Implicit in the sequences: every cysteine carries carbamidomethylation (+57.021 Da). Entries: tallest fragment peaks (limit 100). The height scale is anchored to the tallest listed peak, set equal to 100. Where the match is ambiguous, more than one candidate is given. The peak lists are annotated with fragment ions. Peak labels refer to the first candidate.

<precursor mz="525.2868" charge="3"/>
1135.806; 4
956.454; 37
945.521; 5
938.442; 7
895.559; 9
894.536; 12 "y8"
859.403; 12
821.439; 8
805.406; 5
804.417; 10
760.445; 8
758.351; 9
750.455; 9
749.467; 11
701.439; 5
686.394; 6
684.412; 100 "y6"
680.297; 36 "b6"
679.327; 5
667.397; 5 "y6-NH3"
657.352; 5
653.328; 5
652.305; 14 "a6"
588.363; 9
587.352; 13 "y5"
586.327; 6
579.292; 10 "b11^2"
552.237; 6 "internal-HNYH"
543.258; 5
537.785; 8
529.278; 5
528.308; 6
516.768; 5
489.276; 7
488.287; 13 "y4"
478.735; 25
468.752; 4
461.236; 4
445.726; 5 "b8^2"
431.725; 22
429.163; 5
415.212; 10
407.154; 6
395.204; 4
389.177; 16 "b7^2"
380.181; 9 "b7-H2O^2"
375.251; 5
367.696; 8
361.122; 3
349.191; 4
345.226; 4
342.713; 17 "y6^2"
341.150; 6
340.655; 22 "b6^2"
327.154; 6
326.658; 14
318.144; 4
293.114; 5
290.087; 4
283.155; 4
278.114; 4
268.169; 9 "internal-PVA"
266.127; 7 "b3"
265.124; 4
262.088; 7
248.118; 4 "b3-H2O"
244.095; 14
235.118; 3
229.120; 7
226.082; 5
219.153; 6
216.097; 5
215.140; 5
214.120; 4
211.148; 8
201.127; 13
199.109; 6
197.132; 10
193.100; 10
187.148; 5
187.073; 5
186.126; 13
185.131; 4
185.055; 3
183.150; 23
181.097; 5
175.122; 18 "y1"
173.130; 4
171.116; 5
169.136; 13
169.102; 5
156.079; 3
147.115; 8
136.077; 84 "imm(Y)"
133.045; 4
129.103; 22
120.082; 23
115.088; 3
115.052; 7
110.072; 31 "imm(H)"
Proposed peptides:
- GAHNYHPLPVALER, probability 0.99
Formula: C71H108N22O19
Theoretical neutral mass: 1572.8161 Da
Bond coverage: 8 of 13
Source protein: Ornithine aminotransferase, mitochondrial (OAT, P04181)
Location: 51-64
Species: Homo sapiens
Order not fixed by the main ion series: G1-H3, N4-H6, L12-E13

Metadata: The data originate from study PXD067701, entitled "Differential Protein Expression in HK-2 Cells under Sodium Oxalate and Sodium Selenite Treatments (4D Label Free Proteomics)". The sample comes from Homo sapiens. Sample conditions: strain: HK-2; material: cells; treatment: sodium oxalate. The peptides come from proteins digested with trypsin. Which instrument and fragmentation? Q Exactive and HCD.